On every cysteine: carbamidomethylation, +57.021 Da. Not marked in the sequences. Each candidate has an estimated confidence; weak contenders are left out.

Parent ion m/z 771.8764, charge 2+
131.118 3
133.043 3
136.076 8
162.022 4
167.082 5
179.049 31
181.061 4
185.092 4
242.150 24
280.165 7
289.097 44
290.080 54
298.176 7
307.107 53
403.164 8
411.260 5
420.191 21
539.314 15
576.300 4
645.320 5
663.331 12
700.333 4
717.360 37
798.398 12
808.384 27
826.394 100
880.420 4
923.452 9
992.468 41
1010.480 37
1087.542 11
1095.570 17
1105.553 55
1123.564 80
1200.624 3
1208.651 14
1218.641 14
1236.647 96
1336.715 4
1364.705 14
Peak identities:
663.331,y5
826.394,y6 +Y
717.360,b6
880.420,b7 +Y
700.333,b6-NH3
136.076,imm. Y
Candidate: QEKMSIYQAMWK
Reliability: tentative, 60%
Lower-ranked matches: none

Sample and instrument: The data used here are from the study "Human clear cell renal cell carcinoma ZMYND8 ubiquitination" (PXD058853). The sample was taken from Homo sapiens. Conditions of this sample: strain: HEK293T; material: cell lysate immunoprecipitate; genotype: overexpression of tagged ZMYND8, ubiquitin and SPOP. Digest: trypsin. The mass spectrometer used for acquisition was LTQ Orbitrap Elite. Note that fragments of known charge are reported as if singly charged.